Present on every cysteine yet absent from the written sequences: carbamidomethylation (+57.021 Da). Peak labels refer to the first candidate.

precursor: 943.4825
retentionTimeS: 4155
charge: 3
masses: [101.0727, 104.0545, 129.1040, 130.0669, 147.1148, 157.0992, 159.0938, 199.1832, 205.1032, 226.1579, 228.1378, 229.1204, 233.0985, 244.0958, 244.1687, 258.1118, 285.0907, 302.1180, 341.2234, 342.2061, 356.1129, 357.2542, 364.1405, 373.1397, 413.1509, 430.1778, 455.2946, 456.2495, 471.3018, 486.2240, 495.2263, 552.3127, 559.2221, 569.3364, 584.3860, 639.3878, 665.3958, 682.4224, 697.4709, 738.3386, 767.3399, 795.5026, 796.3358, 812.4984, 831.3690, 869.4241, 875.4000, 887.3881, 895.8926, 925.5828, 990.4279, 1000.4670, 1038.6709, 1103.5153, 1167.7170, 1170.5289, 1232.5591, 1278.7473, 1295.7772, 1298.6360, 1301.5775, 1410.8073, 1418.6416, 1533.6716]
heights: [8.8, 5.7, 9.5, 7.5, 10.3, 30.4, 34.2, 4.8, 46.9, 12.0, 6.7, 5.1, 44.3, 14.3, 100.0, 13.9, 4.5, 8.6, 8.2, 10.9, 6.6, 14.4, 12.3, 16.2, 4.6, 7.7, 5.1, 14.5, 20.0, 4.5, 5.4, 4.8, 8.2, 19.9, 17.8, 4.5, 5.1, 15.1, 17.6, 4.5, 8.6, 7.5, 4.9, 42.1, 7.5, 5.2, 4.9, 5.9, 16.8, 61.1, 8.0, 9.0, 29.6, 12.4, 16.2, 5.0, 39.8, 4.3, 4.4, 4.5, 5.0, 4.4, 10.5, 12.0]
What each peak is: [(147.1148, "y1 +K"), (244.1687, "y2 +P"), (357.2542, "y3 +I"), (471.3018, "y4 +N"), (584.3860, "y5 +L"), (697.4709, "y6 +L"), (812.4984, "y7 +D"), (925.5828, "y8 +L"), (1038.6709, "y9 +I"), (1167.7170, "y10 +E"), (1295.7772, "y11 +Q"), (1410.8073, "y12 +D"), (233.0985, "b2 +TM"), (364.1405, "b3 +M"), (738.3386, "b6 +FNI"), (875.4000, "b7 +H"), (990.4279, "b8 +D"), (1103.5153, "b9 +L"), (1232.5591, "b10 +E"), (1418.6416, "b11 +W"), (1533.6716, "b12 +D"), (767.3399, "b12 2+"), (831.3690, "b13 2+ +Q"), (895.8926, "b14 2+ +E"), (129.1040, "y1-H2O"), (226.1579, "y2-H2O"), (1278.7473, "y11-NH3"), (639.3878, "y11-H2O 2+"), (1000.4670, "b16-NH3 2+"), (205.1032, "a2"), (228.1378, "int. NI"), (229.1204, "int. DL"), (244.0958, "int. DQ"), (258.1118, "int. QE"), (302.1180, "int. WD"), (341.2234, "int. LLN"), (342.2061, "int. ILD"), (373.1397, "int. DQE"), (430.1778, "int. WDQ"), (455.2946, "int. ILDL"), (456.2495, "int. DLLN"), (486.2240, "int. DQEI"), (495.2263, "int. HDLE"), (559.2221, "int. EWDQ"), (101.0727, "imm. Q"), (104.0545, "imm. M"), (159.0938, "imm. W")]
Sequence: TMMFNIHDLEWDQEILDLLNIPK
Certainty: very high, 99%
Modifications: none | Formula: C128H198N30O38S2 | Monoisotopic mass: 2827.3925 Da | Precursor mass error: +11.7 ppm | Intensity explained: 85% | Measured neutral mass: 2827.426 Da | Residues the ladder does not order: T1-M2, F4-I6

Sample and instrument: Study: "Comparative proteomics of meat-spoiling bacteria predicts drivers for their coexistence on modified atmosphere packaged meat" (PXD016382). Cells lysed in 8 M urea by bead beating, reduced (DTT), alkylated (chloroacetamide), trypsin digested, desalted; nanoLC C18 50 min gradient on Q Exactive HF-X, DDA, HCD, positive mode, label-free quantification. Recorded for this sample: material: bacterial cells; medium: meat simulation medium; time: exponential growth phase. Digestion of the proteins employed trypsin. Peptides were fragmented with HCD and the spectra were recorded on Q Exactive HF-X.